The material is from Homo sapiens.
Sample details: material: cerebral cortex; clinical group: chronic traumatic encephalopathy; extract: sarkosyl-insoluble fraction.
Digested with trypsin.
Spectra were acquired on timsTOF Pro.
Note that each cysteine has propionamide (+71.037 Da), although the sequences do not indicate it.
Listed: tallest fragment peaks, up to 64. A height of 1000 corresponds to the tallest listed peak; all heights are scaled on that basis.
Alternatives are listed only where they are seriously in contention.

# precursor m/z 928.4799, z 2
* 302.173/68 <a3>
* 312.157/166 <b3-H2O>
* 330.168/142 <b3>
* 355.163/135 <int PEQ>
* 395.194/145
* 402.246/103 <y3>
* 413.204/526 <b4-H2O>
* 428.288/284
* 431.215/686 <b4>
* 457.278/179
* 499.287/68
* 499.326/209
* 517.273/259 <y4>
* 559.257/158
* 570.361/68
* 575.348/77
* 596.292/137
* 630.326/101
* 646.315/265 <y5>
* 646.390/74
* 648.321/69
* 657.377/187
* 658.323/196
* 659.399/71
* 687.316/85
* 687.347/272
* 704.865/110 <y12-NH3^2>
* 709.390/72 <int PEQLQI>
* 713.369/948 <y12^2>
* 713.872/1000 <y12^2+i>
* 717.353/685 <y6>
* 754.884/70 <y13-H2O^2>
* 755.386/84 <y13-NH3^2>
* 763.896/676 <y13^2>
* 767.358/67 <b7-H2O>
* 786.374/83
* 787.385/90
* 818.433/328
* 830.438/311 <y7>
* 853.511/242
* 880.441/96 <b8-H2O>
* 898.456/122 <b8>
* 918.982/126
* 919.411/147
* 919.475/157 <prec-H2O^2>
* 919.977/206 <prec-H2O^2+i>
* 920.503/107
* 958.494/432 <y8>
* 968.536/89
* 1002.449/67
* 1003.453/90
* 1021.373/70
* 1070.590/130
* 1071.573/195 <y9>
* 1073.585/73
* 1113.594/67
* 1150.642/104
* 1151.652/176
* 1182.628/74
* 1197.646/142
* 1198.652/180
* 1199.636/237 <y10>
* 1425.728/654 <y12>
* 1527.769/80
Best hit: ETVTPEQLQIAEDNLR, 99%
Modified residues: none; Chemical formula: C78H130N22O30; Calculated mass: 1854.9323 Da; Precursor mass error: +7.0 ppm; Explained intensity: 64%; Backbone bonds with an ion: 10 of 15; Organism: Homo sapiens; Observed mass: 1854.945 Da
Apparently also in the isolation window: MLDAQVQTDPVSIGPVGK/2 at m/z 927.99, with y5 457.278, b5 559.257, y6 570.361, b6 658.323, y9 853.511, y10 968.536, b9 1002.449, y12 1197.646